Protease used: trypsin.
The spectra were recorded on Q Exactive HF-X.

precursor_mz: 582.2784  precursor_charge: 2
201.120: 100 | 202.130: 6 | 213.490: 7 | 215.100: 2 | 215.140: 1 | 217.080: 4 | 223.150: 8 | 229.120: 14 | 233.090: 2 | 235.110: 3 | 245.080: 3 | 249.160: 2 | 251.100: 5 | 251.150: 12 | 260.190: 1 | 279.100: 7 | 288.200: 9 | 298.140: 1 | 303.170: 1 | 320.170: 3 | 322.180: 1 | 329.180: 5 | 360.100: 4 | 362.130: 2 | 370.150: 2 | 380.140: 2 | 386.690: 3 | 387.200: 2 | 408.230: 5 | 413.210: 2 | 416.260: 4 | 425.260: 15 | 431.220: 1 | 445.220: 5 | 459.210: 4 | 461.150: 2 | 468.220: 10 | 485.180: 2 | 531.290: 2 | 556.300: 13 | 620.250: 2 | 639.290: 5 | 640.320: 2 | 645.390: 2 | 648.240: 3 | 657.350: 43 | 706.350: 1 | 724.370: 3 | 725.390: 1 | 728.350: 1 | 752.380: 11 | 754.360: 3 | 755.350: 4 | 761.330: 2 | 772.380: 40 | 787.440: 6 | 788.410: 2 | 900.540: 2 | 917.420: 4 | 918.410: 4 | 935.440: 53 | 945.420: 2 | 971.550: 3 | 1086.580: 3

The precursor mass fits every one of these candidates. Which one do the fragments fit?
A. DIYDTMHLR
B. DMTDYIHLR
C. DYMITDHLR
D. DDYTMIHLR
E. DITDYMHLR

Pick A, DIYDTMHLR.

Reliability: 0.99
Peak identities: 201.120: a2 | 217.080: int DT | 229.120: b2 | 251.150: int HL | 288.200: y2 | 320.170: y5-H2O++ | 329.180: y5++ | 386.690: y6++ | 408.230: y3-NH3 | 425.260: y3 | 459.210: y7-H2O++ | 468.220: y7++ | 485.180: int DTMH | 556.300: y4 | 640.320: y5-NH3 | 657.350: y5 | 754.360: y6-H2O | 755.350: y6-NH3 | 772.380: y6 | 917.420: y7-H2O | 918.410: y7-NH3 | 935.440: y7